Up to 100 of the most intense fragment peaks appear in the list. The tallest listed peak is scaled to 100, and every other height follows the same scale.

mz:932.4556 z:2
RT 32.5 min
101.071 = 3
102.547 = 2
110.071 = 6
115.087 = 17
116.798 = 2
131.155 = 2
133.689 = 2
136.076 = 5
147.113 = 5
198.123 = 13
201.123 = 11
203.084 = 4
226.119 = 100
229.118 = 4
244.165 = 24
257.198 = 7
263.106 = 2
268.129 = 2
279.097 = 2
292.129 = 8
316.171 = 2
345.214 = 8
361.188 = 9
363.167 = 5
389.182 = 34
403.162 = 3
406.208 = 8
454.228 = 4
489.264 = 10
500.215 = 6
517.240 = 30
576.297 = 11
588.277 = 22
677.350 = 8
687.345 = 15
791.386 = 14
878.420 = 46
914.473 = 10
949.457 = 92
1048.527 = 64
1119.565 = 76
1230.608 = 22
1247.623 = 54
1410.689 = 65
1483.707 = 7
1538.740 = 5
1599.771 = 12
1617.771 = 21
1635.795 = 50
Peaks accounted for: {"y1 +K": 147.113, "y2 +P": 244.165, "y3 +T": 345.214, "y5 +GS": 489.264, "y6 +S": 576.297, "y7 +T": 677.350, "y8 +N": 791.386, "y9 +S": 878.420, "y10 +A": 949.457, "y11 +V": 1048.527, "y12 +A": 1119.565, "y13 +Q": 1247.623, "y14 +Y": 1410.689, "y15 +Q": 1538.740, "y16 +P": 1635.795, "b2 +DL": 229.118, "b4 +PQ": 454.228, "y13-NH3": 1230.608, "y16-H2O": 1617.771, "a2": 201.123, "internal PQ-CO": 198.123, "internal PQ": 226.119, "internal QY": 292.129, "internal YQA": 363.167, "internal PQY": 389.182, "internal PQYQ": 517.240, "internal PQYQA": 588.277, "internal PQYQAV": 687.345, "Imm-Q": 101.071, "Imm-Y": 136.076}
Possible sequences: {"DLPQYQAVASNTSGSTPK": "confident"}
Modifications: none | Formula: C79H126N22O30 | Share of listed intensity explained: 89% | Bond coverage: 15 of 17 | Residues the ladder does not order: D1-L2, G14-S15

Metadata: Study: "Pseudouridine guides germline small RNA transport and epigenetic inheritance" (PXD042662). Sample species: Arabidopsis thaliana. Protein cleavage by trypsin. The instrument was Orbitrap Exploris 480.